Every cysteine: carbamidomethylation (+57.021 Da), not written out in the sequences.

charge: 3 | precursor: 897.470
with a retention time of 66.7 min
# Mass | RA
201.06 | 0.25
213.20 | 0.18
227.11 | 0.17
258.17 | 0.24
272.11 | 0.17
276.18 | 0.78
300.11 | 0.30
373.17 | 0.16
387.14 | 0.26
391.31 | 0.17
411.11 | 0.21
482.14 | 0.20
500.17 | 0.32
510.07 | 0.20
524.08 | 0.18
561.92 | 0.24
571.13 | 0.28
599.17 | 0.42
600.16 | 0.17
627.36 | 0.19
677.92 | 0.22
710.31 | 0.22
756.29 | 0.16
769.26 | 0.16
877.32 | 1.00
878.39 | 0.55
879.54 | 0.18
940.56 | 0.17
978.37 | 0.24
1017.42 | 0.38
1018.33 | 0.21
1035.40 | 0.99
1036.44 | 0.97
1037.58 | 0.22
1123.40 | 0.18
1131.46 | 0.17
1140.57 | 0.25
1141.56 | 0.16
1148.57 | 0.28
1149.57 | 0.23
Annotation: y2 +TR = 276.18 | y3 +D = 391.31 | y7 = 877.32 | y8 +T = 978.37 | y9 +G = 1035.40 | y10 +L = 1148.57 | b2 +AE = 201.06 | b4 +GE = 387.14 | b5 +L = 500.17 | b6 +V = 599.17 | b6(2+) = 300.11 | b10 = 940.56 | b12 +SL = 1140.57 | b13(2+) +L = 627.36 | b14(2+) +T = 677.92 | y3-H2O = 373.17 | y10-NH3 = 1131.46 | y13-H2O(2+) = 710.31 | b5-H2O = 482.14 | b3 or y2-H2O = 258.17 | b6 13C = 600.16 | y7 13C = 878.39 | b12 13C = 1141.56 | y10 13C = 1149.57
Matches:
1) AEGELVGGNLSLLTSTLGTPFEIDTR, near certain, 99%
Elemental formula: C117H192N30O42
Theoretical neutral mass: 2689.3810 Da
Matched intensity: 66%
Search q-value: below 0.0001
Protein: Probable murein peptide carboxypeptidase (ykfA, O34851)
Position in protein: 182-207
Observed mass: 2689.388 Da
Residues the ladder does not order: A1-E2, G3-E4, G7-L10, S11-L12, S15-T16, P20-I23, T25-R26

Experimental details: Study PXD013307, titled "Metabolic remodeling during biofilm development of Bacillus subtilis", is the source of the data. Organism of origin: Bacillus subtilis subsp. subtilis NCIB 3610 = ATCC 6051 = DSM 10. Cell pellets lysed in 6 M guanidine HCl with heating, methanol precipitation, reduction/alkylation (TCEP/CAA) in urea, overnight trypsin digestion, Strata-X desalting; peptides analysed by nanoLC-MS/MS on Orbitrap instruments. Sample details: strain: NCIB 3610; material: pellicle biofilm cells; time: 28 h. Digest: trypsin. Fragmentation by HCD. Fragment masses are of low resolution, good to about 0.5 m/z.